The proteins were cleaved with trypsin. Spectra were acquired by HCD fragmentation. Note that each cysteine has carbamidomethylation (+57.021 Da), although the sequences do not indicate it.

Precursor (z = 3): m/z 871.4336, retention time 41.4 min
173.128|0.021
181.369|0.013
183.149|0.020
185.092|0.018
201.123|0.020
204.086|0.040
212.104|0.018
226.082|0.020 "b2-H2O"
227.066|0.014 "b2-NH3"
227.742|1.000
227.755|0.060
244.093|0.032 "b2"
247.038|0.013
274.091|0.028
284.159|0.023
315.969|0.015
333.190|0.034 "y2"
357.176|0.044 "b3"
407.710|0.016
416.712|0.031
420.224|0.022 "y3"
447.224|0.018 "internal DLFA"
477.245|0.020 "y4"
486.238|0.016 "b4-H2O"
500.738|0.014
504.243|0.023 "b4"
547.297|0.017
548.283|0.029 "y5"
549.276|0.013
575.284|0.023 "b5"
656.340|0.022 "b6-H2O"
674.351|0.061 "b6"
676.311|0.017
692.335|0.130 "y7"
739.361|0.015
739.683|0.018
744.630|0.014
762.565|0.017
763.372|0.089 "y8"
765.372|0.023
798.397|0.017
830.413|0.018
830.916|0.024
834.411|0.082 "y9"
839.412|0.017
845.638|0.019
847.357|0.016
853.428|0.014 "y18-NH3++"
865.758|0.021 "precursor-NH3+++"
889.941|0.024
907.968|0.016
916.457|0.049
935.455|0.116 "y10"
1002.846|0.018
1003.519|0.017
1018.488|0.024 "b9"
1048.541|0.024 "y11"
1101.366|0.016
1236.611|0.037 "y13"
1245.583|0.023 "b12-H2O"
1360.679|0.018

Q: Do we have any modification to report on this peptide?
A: No, nothing to report.

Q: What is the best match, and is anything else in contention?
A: QDLFAVDTQTGSITSLTAAGSAGSWK - confident, 99%

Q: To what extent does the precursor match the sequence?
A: +0.9 ppm, based on a calculated m/z of 871.4328.

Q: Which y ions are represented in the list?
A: y2, y3, y4, y5, y7, y8, y9, y10, y11 and y13.

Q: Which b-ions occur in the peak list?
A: b2, b3, b4, b5, b6 and b9.

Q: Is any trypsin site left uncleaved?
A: No, none.